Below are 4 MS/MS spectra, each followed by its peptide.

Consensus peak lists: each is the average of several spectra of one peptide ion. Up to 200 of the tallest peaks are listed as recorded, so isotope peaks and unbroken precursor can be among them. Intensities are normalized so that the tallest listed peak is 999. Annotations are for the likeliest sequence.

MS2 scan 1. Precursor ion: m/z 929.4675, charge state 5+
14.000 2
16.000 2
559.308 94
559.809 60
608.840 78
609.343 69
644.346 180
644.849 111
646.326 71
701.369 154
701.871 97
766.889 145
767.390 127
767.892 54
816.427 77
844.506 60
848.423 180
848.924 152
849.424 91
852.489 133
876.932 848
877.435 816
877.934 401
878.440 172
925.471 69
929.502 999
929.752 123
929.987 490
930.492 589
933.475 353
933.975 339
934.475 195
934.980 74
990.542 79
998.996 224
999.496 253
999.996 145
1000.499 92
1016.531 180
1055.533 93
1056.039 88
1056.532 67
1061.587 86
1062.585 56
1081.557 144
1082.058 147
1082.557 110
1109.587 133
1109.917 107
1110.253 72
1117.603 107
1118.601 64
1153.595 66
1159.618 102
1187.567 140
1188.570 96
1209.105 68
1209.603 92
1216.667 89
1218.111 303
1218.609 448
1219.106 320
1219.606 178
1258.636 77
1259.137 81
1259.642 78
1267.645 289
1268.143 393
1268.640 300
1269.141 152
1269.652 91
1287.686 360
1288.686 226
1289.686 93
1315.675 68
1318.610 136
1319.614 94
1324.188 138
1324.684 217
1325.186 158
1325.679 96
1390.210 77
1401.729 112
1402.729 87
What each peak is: 1061.587 y10, 1287.686 y12 +PE, 644.346 y12++, 1401.729 y13 +N, 701.369 y13++, 766.889 y14++ +M, 848.423 y15++ +Y, 876.932 y16++ +G, 933.475 y17++ +L, 998.996 y18++ +M, 1055.533 y19++ +L, 1187.567 b10, 1318.610 b11 +M, 1081.557 b19++, 1153.595 b21++ +SG, 1218.111 b22++ +E, 1267.645 b23++ +V, 1324.188 b24++ +L, 1209.105 b22-H2O++, 1258.636 b23-H2O++, 1315.675 b24-NH3++, 644.849 y12++ isotope, 701.871 y13++ isotope, 767.390 y14++ isotope, 767.892 y14++ 2nd isotope, 848.924 y15++ isotope, 849.424 y15++ 2nd isotope, 877.435 y16++ isotope, 877.934 y16++ 2nd isotope, 878.440 y16++ 3rd isotope, 933.975 y17++ isotope, 934.475 y17++ 2nd isotope, 934.980 y17++ 3rd isotope, 999.496 y18++ isotope, 999.996 y18++ 2nd isotope, 1000.499 y18++ 3rd isotope, 1056.039 y19++ isotope, 1056.532 y19++ 2nd isotope, 1062.585 y10 isotope, 1082.058 b19++ isotope, 1082.557 b19++ 2nd isotope, 1188.570 b10 isotope, 1209.603 b22-H2O++ isotope, 1218.609 b22++ isotope, 1219.106 b22++ 2nd isotope, 1219.606 b22++ 3rd isotope, 1259.137 b23-H2O++ isotope, 1259.642 b23-H2O++ 2nd isotope, 1268.143 b23++ isotope, 1268.640 b23++ 2nd isotope, 1269.141 b23++ 3rd isotope, 1288.686 y12 isotope, 1289.686 y12 2nd isotope, 1319.614 b11 isotope, 1324.684 b24++ isotope, 1325.186 b24++ 2nd isotope, 1325.679 b24++ 3rd isotope, 1402.729 y13 isotope
Best hit: ELDWEKTDGLMPVIVQHAVSGEVLMLGYMNPEALDKTLESGK
Reliability: 0.90
Chemical formula: C205H328N50O66S3
Calculated mass: 4642.3009 Da
From protein: Histidine biosynthesis bifunctional protein HisIE (hisI, P06989)
Residues: 9-50
Organism: Escherichia coli
Order not shown by the fragments: E1-L10, P12-V19, S20-G21, P31-E32, A33-K42

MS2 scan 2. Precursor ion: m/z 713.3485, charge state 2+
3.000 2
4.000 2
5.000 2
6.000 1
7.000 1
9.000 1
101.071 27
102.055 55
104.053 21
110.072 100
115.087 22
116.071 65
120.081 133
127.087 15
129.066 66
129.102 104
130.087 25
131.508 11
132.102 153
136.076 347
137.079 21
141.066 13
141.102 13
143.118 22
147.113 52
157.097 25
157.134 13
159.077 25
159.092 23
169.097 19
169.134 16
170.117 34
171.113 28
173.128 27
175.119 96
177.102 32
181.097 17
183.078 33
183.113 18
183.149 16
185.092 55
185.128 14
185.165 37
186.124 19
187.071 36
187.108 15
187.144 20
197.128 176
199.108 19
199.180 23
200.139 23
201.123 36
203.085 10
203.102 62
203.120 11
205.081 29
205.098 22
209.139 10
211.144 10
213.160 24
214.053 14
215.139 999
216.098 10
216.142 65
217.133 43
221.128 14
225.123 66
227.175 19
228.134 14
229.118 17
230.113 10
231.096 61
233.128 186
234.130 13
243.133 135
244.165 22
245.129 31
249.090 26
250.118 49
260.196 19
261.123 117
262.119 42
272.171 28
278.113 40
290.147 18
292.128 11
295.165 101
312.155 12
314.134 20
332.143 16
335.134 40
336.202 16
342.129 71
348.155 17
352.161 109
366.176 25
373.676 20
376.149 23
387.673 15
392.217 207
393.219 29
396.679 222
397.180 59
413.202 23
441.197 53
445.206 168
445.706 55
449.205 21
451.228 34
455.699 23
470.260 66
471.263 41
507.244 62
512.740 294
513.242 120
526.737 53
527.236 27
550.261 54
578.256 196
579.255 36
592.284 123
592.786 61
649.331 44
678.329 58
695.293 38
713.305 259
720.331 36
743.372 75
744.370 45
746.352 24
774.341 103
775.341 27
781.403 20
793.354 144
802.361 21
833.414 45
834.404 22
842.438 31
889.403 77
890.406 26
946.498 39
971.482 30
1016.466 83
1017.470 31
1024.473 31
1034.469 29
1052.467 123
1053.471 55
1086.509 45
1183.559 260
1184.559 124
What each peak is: 132.102 y1 +L, 295.165 y2 +Y, 392.217 y3 +P, 507.244 y4 +D, 743.372 y6 +HV, 842.438 y7 +V, 971.482 y8 +E, 1086.509 y9 +D, 1183.559 y10 +P, 592.284 y10++, 243.133 b2 +EI, 1034.469 b9, 225.123 b2-H2O, 451.228 b8-H2O++, 1016.466 b9-H2O, 102.055 a1, 215.139 a2, 312.155 internal VDP, 336.202 internal VHV, 342.129 internal PDE, 352.161 internal HVD, 366.176 internal EVH, 376.149 internal DPY, 441.197 internal PDEV, 578.256 internal PDEVH, 110.072 immonium H, 136.076 immonium Y, 137.079 immonium Y isotope, 216.142 a2 isotope, 393.219 y3 isotope, 579.255 internal PDEVH isotope, 592.786 y10++ isotope, 744.370 y6 isotope, 1017.470 b9-H2O isotope, 1184.559 y10 isotope
Best hit: EIPDEVHVDPYL
Reliability: 0.99
Chemical formula: C65H96N14O22
Calculated mass: 1424.6824 Da
From protein: Periplasmic oligopeptide-binding protein OppA (oppA, P23843)
Residues: 285-296
Organism: Escherichia coli
Order not shown by the fragments: E1-I2, H7-V8

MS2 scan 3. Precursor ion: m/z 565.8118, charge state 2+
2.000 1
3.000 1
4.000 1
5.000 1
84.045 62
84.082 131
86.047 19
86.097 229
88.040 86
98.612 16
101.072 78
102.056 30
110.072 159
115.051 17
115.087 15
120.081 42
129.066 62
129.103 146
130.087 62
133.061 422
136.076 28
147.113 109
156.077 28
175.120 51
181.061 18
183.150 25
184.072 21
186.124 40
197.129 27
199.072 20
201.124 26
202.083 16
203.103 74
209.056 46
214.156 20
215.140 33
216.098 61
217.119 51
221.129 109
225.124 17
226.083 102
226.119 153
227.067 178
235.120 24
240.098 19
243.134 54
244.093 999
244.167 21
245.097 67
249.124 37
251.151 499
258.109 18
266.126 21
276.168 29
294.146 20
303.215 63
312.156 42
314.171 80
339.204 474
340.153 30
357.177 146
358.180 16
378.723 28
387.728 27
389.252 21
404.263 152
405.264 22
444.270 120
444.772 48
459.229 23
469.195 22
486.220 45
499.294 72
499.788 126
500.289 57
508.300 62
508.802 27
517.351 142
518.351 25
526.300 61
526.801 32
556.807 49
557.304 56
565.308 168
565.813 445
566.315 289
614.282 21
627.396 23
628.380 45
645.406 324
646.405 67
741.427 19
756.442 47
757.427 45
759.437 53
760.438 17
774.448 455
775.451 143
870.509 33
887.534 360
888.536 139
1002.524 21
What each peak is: 147.113 y1 +K, 303.215 y2 +R, 404.263 y3 +T, 517.351 y4 +I, 645.406 y5 +Q, 774.448 y6 +E, 387.728 y6++, 887.534 y7 +L, 444.270 y7++, 508.300 y8++ +Q, 244.093 b2 +DQ, 357.177 b3 +L, 486.220 b4 +E, 614.282 b5 +Q, 129.103 y1-H2O, 130.087 y1-NH3, 627.396 y5-H2O, 628.380 y5-NH3, 756.442 y6-H2O, 757.427 y6-NH3, 378.723 y6-H2O++, 870.509 y7-NH3, 499.294 y8-H2O++, 499.788 y8-NH3++, 226.083 b2-H2O, 227.067 b2-NH3, 340.153 b3-NH3, 469.195 b4-NH3, 88.040 a1, 216.098 a2, 556.807 p-H2O++, 557.304 p-NH3++, 565.813 p++, 197.129 internal IT-H2O, 215.140 internal IT, 225.124 internal LE-H2O, 240.098 internal EQ-H2O, 243.134 internal LE, 258.109 internal EQ, 84.045 immonium E-H2O, 84.082 immonium K-NH3, 86.097 immonium L/I, 101.072 immonium Q, 102.056 immonium E, 245.097 b2 isotope, 358.180 b3 isotope, 405.264 y3 isotope, 444.772 y7++ isotope, 500.289 y8-NH3++ isotope, 508.802 y8++ isotope, 518.351 y4 isotope, 566.315 p++ isotope, 646.405 y5 isotope, 775.451 y6 isotope, 888.536 y7 isotope
Best hit: DQLEQITRK
Reliability: 0.99
Chemical formula: C47H83N15O17
Calculated mass: 1129.6091 Da
From protein: Transcriptional repressor MprA (mprA, P0ACR9)
Residues: 149-157
Organism: Escherichia coli
Order not shown by the fragments: none

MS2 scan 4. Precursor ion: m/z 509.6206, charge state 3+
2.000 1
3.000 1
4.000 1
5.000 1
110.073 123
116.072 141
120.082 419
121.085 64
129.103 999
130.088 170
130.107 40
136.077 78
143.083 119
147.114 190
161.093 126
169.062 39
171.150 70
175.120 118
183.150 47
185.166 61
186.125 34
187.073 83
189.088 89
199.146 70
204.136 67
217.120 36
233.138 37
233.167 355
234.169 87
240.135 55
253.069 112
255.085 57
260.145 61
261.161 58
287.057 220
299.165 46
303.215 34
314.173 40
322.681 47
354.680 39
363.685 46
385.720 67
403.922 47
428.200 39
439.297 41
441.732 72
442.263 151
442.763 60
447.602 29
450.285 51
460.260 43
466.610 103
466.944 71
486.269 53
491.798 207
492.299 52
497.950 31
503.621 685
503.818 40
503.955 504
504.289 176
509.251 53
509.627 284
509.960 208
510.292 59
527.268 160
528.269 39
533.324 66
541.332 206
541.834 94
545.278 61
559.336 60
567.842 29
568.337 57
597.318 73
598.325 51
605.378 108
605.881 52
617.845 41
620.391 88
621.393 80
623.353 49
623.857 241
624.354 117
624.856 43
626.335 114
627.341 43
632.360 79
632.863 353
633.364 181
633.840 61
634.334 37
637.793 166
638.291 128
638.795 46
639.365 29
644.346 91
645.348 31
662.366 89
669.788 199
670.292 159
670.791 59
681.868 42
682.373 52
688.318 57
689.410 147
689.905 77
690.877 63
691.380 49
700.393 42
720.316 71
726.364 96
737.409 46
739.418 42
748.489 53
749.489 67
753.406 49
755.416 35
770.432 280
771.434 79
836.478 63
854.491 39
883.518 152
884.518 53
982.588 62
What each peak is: 147.114 y1 +K, 204.136 y2 +G, 486.269 y5 +PNA, 770.432 y8 +AGR, 385.720 y8++, 883.518 y9 +I, 442.263 y9++, 982.588 y10 +V, 491.798 y10++, 541.332 y11++ +V, 605.378 y12++ +K, 403.922 y12+++, 447.602 y13+++ +M, 466.610 y14+++ +G, 187.073 b2 +EG, 545.278 b5 +MKV, 644.346 b6 +V, 322.681 b6++, 662.366 b13++, 690.877 b14++ +G, 129.103 y1-H2O, 130.088 y1-NH3, 186.125 y2-H2O, 682.373 y7-NH3, 753.406 y8-NH3, 169.062 b2-H2O, 428.200 b4-H2O, 527.268 b5-H2O, 626.335 b6-H2O, 739.418 b7-H2O, 617.845 b12-H2O++, 681.868 b14-H2O++, 503.621 p-H2O+++, 509.627 p+++, 130.107 y1-H2O isotope, 442.763 y9++ isotope, 466.944 y14+++ isotope, 492.299 y10++ isotope, 503.955 p-H2O+++ isotope, 504.289 p-H2O+++ 2nd isotope, 509.960 p+++ isotope, 510.292 p+++ 2nd isotope, 528.269 b5-H2O isotope, 541.834 y11++ isotope, 605.881 y12++ isotope, 627.341 b6-H2O isotope, 645.348 b6 isotope, 691.380 b14++ isotope, 771.434 y8 isotope, 884.518 y9 isotope
Best hit: EGMKVVIAGRPNAGK
Reliability: 0.99
Chemical formula: C65H115N21O19S
Calculated mass: 1525.8399 Da
From protein: tRNA modification GTPase MnmE (mnmE, P25522)
Residues: 215-229
Organism: Escherichia coli
Order not shown by the fragments: A8-R10, P11-A13

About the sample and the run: The sample was obtained from Escherichia coli. Fragmentation = HCD.